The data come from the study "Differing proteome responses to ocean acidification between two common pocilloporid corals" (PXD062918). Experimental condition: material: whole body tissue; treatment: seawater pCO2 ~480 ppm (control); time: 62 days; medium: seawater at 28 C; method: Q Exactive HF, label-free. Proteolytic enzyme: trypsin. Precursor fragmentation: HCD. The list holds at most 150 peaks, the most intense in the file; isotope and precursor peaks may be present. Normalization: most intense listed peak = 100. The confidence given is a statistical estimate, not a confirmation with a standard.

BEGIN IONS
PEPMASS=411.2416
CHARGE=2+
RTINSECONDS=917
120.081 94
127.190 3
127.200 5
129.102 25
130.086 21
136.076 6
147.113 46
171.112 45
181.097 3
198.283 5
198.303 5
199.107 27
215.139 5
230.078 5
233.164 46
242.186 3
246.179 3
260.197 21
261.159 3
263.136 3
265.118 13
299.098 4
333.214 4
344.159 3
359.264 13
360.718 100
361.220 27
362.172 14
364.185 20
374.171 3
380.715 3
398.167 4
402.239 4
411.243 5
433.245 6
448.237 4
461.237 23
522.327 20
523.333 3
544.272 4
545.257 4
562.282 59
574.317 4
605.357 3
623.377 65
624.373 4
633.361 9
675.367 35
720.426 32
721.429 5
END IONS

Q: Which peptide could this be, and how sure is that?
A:
1. TPTYVIK (prob. 99%)

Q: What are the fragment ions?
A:
129.102,y1-H2O
130.086,y1-NH3
136.076,imm(Y)
147.113,y1
171.112,a2
181.097,b2-H2O
199.107,b2
242.186,y2-H2O
260.197,y2
263.136,YV internal
265.118,TY internal
344.159,PTY-H2O internal
359.264,y3
360.718,y6^2+
361.220,y6^2+ iso1
362.172,PTY internal
364.185,TYV internal
402.239,precursor-H2O^2+
411.243,precursor^2+
461.237,PTYV internal
522.327,y4
523.333,y4 iso1
544.272,b5-H2O
562.282,b5
605.357,y5-H2O
623.377,y5
675.367,b6
720.426,y6
721.429,y6 iso1